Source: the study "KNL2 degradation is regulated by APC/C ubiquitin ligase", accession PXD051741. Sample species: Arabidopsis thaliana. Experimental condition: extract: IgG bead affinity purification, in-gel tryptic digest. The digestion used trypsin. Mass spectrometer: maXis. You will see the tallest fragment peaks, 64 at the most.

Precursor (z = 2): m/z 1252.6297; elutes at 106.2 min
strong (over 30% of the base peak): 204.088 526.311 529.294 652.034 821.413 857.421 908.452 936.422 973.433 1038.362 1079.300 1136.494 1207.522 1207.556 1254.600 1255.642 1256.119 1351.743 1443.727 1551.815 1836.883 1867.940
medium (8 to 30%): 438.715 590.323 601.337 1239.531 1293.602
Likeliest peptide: QLVDIVGSMLQIAEADSLEESTR - 60%
Fragment annotation:
821.41 → y7
936.42 → y8
1136.49 → y10
1207.56 → y11
1351.74 → b13-NH3
1551.82 → b15-NH3
1836.88 → y17